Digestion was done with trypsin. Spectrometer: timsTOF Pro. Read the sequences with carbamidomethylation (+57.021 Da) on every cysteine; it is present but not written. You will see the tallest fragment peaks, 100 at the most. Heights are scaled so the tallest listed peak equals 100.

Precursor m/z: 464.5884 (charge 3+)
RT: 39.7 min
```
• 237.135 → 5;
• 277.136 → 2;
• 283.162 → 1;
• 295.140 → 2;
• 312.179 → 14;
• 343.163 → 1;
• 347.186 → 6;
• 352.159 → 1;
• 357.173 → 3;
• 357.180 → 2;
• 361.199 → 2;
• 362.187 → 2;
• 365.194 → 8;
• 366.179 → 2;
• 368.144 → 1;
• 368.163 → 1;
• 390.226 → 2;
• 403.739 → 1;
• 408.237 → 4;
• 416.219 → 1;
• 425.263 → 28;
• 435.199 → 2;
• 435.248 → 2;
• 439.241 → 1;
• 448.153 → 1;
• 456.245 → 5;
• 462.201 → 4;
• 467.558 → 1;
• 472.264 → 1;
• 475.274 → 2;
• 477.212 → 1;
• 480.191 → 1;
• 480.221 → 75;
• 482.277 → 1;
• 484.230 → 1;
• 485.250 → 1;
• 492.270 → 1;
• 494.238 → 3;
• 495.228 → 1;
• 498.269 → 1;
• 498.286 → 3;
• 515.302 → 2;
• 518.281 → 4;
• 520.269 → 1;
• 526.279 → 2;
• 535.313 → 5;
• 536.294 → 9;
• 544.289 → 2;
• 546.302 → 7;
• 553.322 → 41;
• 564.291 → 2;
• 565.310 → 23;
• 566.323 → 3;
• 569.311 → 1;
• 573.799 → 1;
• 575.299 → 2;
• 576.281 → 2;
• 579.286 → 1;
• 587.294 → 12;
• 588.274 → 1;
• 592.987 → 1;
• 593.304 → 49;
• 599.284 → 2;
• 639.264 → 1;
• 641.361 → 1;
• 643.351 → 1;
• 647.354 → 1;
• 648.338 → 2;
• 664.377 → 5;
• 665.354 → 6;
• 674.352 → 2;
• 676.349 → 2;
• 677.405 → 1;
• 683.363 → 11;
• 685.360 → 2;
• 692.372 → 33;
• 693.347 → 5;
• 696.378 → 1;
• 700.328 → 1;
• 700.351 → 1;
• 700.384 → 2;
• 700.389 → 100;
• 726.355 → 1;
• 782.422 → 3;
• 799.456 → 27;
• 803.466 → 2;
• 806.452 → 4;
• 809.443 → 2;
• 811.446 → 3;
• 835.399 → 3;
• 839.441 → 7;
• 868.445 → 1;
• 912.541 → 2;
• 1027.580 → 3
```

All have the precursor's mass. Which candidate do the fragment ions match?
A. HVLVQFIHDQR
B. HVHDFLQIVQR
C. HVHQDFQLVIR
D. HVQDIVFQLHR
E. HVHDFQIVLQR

D (HVQDIVFQLHR). b and y ions matched to peaks: 1 for A, 1 for B, 1 for C, 13 for D and 1 for E.

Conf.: firm
Peak assignments:
312.179 y2
425.263 y3
553.322 y4
700.389 y5
799.456 y6
912.541 y7
1027.580 y8
237.135 b2
365.194 b3
480.221 b4
593.304 b5
692.372 b6
839.441 b7
408.237 y3-NH3
535.313 y4-H2O
536.294 y4-NH3
683.363 y5-NH3
569.311 y9-H2O^2+
347.186 b3-H2O
575.299 b5-H2O
576.281 b5-NH3
565.310 a5
664.377 a6
811.446 a7
696.378 parent^2+
343.163 internal VQD
357.180 internal QDI
456.245 internal VQDI
526.279 internal FQLH